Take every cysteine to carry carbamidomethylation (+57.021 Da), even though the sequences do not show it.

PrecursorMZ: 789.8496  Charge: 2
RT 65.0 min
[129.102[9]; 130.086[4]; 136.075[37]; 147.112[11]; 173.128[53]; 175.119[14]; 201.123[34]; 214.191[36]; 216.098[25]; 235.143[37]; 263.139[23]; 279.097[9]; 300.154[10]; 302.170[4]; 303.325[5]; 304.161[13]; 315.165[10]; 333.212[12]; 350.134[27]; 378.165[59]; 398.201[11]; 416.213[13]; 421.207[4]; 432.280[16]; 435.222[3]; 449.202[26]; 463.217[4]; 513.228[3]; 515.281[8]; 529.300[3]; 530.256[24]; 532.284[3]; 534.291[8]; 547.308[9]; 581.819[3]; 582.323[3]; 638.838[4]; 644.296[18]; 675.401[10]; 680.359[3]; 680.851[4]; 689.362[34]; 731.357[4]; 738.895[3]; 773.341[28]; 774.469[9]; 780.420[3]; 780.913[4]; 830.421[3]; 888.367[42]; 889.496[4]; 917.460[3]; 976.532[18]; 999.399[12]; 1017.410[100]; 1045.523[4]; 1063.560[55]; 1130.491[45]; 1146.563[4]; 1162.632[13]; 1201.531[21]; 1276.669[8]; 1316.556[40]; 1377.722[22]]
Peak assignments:
175.119 y1 +R
304.161 y2 +E
530.256 y4 +PE
644.296 y5 +N
773.341 y6 +E
888.367 y7 +D
1017.410 y8 +E
1130.491 y9 +I
1201.531 y10 +A
1316.556 y11 +D
263.139 b2 +VY
378.165 b3 +D
449.202 b4 +A
513.228 y4-NH3
999.399 y8-H2O
235.143 a2
421.207 a4
279.097 YD internal
300.154 DAI internal
350.134 YDA internal
463.217 YDAI internal
136.075 Y immonium
Best candidate: VYDAIEDENPEER
Conf.: 99%
Modified residues: none
Elemental formula: C66H99N17O28
Explained intensity: 55%
Bonds covered: 10 of 12
Measured neutral mass: 1577.685 Da
Order not fixed by the main ion series: V1-Y2, P10-E11

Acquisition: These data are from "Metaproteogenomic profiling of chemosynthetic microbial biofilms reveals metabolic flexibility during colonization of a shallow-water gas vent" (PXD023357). Sample details: organism: microbial mat metagenome (Epsilon- and Gammaproteobacteria); material: filamentous microbial biofilm; setting: shallow-water marine gas vent, about 3 m depth; extract: total protein, Laemmli buffer and urea, in-gel trypsin digest; method: label-free nanoLC-MS/MS, C18, Q Exactive HF, data-dependent acquisition. The proteins had been digested by trypsin.